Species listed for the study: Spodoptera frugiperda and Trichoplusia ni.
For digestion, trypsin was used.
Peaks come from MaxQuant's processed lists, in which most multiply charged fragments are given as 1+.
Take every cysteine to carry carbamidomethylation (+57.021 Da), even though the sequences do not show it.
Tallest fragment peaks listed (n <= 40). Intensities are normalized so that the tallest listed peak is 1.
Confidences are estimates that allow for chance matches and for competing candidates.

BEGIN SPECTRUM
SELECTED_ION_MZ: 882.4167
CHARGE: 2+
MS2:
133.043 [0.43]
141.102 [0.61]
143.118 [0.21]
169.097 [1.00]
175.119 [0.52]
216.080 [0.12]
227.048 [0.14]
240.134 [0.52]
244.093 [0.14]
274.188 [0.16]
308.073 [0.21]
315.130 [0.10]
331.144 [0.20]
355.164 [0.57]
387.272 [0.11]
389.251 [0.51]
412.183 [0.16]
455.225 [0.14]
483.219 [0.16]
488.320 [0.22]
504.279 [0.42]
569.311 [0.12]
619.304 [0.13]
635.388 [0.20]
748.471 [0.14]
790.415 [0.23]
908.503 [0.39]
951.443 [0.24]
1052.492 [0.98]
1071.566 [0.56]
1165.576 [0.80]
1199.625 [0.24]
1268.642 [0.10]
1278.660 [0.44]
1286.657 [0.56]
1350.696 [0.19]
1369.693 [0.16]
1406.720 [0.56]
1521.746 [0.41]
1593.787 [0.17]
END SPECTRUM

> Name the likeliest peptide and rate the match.
#1 AVCM[+15.9949]SQYCLFTIVR (0.99)

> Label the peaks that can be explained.
Imm-C(cam) = 133.043, a2 = 143.118, y1 = 175.119, y2 = 274.188, b3 = 331.144, y3 = 387.272, y4 = 488.320, y5 = 635.388, y6 = 748.471, y7 = 908.503, y8 = 1071.566, y9 = 1199.625, y10-H2O = 1268.642, y10 = 1286.657, y11-CH4SO = 1369.693

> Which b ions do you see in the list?
b3.

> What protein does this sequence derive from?
SFRICE_002773 (SFRICE_002773, A0A2H1W8P6, Spodoptera frugiperda), residues 389 to 402 (shared; other genes: 1).

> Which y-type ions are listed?
y1, y2, y3, y4, y5, y6, y7, y8, y9 and y10.

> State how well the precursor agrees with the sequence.
Calculation gives m/z 882.4175, hence an error of -0.9 ppm.